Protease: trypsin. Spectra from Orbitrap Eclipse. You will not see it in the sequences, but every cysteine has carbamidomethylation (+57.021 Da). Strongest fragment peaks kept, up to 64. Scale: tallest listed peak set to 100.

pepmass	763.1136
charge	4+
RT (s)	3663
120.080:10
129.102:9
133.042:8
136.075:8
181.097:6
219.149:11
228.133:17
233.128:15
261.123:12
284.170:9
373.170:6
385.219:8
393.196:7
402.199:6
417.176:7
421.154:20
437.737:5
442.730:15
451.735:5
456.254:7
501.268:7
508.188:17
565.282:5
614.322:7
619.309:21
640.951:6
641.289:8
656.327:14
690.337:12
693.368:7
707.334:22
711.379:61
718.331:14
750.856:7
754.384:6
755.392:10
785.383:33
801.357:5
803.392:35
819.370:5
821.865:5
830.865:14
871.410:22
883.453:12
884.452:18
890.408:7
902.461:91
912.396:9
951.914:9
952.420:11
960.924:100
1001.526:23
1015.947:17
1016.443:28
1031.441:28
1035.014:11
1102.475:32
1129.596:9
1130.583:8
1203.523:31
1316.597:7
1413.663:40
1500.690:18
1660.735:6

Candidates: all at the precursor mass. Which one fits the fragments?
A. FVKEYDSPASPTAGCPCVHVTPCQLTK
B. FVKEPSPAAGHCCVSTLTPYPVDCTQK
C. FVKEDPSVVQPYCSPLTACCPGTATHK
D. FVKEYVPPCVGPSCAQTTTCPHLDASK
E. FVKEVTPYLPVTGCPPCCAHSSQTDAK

Answer: C
Matched b and y ion counts: 0 for A, 0 for B, 27 for C, 0 for D and 0 for E.

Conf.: secure, 99%
Ions assigned: imm(F) (120.080), y1-H2O (129.102), imm(C(cam)) (133.042), imm(Y) (136.075), a2 (219.149), int VQ (228.133), int PY-CO (233.128), int PY (261.123), y2 (284.170), int KED (373.170), y3 (385.219), b7-H2O++ (393.196), b7++ (402.199), int PYC (421.154), b8-H2O++ (442.730), b8++ (451.735), y4 (456.254), b9++ (501.268), int PYCS (508.188), y6 (614.322), b5 (619.309), y17+++ (640.951), y17+++ iso1 (641.289), y7-H2O (693.368), y13++ (707.334), y7 (711.379), y14++ (750.856), b7-H2O (785.383), b7 (803.392), y15-H2O++ (821.865), y15++ (830.865), y8 (871.410), b8-H2O (884.452), b8 (902.461), y16++ (912.396), y17-H2O++ (951.914), y17-H2O++ iso1 (952.420), y17++ (960.924), b9 (1001.526), y18-H2O++ (1015.947), y18-NH3++ (1016.443), y9 (1031.441), y10 (1102.475), b10 (1129.596), y11 (1203.523), y12 (1316.597), y13 (1413.663), y14 (1500.690), y15 (1660.735)